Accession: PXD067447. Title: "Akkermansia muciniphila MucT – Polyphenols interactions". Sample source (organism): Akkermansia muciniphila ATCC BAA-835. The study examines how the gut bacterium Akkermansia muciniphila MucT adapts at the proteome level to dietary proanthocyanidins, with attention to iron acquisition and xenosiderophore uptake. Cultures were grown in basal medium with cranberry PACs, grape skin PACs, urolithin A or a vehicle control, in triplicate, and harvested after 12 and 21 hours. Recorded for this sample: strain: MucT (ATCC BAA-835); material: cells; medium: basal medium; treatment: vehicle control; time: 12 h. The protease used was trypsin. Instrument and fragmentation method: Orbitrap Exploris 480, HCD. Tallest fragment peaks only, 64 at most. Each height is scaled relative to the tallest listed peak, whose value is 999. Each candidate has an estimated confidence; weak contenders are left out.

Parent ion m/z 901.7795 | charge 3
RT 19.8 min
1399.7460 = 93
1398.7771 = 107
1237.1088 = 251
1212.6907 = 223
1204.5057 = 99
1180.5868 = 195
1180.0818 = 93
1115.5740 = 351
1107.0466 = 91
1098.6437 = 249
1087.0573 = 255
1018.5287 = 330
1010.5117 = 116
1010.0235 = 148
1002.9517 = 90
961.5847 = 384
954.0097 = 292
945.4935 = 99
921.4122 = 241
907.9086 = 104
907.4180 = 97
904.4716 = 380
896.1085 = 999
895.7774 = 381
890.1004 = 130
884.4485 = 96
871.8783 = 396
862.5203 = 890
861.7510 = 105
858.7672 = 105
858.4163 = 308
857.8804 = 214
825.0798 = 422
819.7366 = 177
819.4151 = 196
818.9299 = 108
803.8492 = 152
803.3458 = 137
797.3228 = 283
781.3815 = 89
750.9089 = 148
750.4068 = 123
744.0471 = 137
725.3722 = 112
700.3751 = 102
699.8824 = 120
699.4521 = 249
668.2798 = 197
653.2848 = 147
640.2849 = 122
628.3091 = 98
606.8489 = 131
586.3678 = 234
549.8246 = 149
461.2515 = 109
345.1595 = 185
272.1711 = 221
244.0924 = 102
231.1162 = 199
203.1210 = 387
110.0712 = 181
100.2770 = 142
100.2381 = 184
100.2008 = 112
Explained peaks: 272.1711 [y2], 586.3678 [y5], 699.4521 [y6], 862.5203 [y7], 961.5847 [y8], 1098.6437 [y9], 549.8246 [y9^2+], 1212.6907 [y10], 606.8489 [y10^2+], 1398.7771 [y11], 699.8824 [y11^2+], 750.4068 [y12^2+], 818.9299 [y13^2+], 904.4716 [y15^2+], 954.0097 [y16^2+], 1018.5287 [y17^2+], 1087.0573 [y18^2+], 1115.5740 [y19^2+], 1180.0818 [y20^2+], 1237.1088 [y21^2+], 825.0798 [y21^3+], 231.1162 [b2], 345.1595 [b3], 668.2798 [b6], 797.3228 [b7], 1204.5057 [b11], 653.2848 [b12^2+], 803.3458 [b14^2+], 871.8783 [b15^2+], 921.4122 [b16^2+], 1002.9517 [b17^2+], 945.4935 [y16-17^2+], 1010.0235 [y17-17^2+], 1107.0466 [y19-17^2+], 203.1210 [a2], 640.2849 [a6], 895.7774 [precursor-18^3+], 896.1085 [precursor-17^3+], 244.0924 [int. NE], 110.0712 [imm H], 750.9089 [y12^2+ iso1], 803.8492 [b14^2+ iso1], 1180.5868 [y20^2+ iso1]
Top candidate: MVNEGHEVGNHTWNHVYLSKVPR - firm, 99%
Calculated monoisotopic mass: 2702.3136 Da
Precursor mass error: +1.1 ppm
Intensity explained: 79%
Bond coverage: 17 of 22
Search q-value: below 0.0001
From protein: Polysaccharide deacetylase (Amuc_1500, B2UL49)
Protein positions: 137-159
Taxon: Akkermansia muciniphila
Precursor neutral mass: 2702.317 Da
Residues whose order the peaks leave open: M1-V2, G9-N10, S19-V21, P22-R23